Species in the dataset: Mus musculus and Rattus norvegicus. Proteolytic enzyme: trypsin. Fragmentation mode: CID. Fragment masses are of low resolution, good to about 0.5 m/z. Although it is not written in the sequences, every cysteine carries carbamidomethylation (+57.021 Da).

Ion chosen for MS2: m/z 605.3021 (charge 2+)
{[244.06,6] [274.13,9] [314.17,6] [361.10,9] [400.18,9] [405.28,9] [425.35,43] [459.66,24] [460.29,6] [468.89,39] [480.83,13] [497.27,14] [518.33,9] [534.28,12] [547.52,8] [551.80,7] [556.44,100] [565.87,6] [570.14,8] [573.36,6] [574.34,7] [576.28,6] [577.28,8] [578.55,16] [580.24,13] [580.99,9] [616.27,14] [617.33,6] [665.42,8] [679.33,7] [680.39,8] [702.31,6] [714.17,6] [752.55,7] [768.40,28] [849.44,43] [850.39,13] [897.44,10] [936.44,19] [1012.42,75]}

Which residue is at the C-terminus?
Arginine, R.

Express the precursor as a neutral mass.
(m/z − 1.00728) × 2 = 1208.590 Da.

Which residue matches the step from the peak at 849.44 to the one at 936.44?
A residue mass of 87.03, that of serine (S), matches the observed gap of 87.00.

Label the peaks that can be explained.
[(400.18, "y3 +PQR"), (497.27, "y4 +P"), (665.42, "y6 +AP"), (849.44, "y8 +PS"), (425.35, "y8^2"), (936.44, "y9 +S"), (468.89, "y9^2"), (274.13, "b2 +SW"), (361.10, "b3 +S"), (616.27, "b6 +PSA"), (576.28, "y5-18"), (577.28, "y5-17"), (617.33, "b6+i"), (850.39, "y8+i")]

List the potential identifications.
SWSPSAPPPQR
ID confidence: 0.99

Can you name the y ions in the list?
y3, y4, y6, y8 and y9.